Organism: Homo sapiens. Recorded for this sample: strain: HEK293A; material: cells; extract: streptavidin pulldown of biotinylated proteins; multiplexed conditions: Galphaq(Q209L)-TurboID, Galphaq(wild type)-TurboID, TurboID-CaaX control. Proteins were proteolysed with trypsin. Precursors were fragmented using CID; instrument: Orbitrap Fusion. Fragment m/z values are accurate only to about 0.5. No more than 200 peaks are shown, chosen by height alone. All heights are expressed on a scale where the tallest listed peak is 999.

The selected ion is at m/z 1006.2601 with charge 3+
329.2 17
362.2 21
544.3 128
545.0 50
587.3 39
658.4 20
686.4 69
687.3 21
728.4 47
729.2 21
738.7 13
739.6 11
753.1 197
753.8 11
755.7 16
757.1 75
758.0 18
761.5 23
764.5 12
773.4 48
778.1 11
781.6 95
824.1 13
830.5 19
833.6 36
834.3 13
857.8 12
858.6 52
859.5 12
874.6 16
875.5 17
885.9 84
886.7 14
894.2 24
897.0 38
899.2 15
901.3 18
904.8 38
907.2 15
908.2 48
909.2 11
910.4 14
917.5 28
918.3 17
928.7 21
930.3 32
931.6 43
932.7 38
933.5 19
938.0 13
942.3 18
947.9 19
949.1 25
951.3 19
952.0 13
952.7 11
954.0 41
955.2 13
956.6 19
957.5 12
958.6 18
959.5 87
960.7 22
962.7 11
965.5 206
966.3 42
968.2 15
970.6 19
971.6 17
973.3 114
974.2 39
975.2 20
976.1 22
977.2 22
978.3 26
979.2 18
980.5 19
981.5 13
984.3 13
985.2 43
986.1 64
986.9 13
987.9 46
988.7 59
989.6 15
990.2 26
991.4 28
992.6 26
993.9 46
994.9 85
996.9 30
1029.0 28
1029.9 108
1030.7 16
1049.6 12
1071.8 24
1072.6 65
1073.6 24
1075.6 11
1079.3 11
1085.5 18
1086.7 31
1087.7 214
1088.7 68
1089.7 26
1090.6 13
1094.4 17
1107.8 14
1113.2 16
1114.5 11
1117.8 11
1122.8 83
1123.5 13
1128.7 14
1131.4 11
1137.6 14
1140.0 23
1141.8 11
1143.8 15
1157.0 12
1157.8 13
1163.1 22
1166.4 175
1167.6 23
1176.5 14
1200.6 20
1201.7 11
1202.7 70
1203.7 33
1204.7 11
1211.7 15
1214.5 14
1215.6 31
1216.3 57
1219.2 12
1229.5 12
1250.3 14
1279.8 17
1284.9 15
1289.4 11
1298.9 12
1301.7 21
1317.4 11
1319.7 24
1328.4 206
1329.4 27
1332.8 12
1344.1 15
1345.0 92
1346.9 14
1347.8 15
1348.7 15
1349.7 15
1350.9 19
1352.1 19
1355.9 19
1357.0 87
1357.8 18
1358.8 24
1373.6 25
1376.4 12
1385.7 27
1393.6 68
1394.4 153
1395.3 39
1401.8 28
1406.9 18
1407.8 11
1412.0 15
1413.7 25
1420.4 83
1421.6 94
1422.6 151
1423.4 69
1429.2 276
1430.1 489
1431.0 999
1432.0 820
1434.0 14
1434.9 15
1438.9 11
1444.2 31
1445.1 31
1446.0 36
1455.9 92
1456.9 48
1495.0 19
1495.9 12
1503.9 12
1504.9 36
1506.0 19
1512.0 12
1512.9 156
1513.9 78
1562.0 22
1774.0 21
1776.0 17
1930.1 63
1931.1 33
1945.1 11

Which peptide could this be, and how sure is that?
#1 (+304.21)-GPQVSGELK(+304.21)GPGVDVNLK(+304.21)GPR, 99%

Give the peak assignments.
b1 = 362.2 | y7^2 = 544.3 | b3 = 587.3 | b4 = 686.4 | b4 isotope = 687.3 | y11^2 = 728.4 | b9^2 = 753.1 | y12^2 = 757.1 | y4 = 761.5 | b5 = 773.4 | b10^2 = 781.6 | b12^2 = 858.6 | y20^3 = 885.9 | b13^2 = 908.2 | b7 = 959.5 | b7 isotope = 960.7 | b14^2 = 965.5 | y13^2 = 973.3 | y6 = 988.7 | y6 isotope = 989.6 | y14^2 = 1029.9 | b8 = 1072.6 | b8 isotope = 1073.6 | y7 = 1087.7 | y7 isotope = 1088.7 | y16^2 = 1122.8 | y17^2 = 1166.4 | y8 = 1202.7 | y8 isotope = 1203.7 | y9 = 1301.7 | y20^2 = 1328.4 | b18^2 = 1345.0 | y10 = 1358.8 | b19^2 = 1373.6 | b20^2 = 1421.6 | y11 = 1455.9 | y11 isotope = 1456.9 | b9 = 1504.9 | b9 isotope = 1506.0 | y12 = 1512.9 | y12 isotope = 1513.9 | b10 = 1562.0 | b14 = 1930.1 | b14 isotope = 1931.1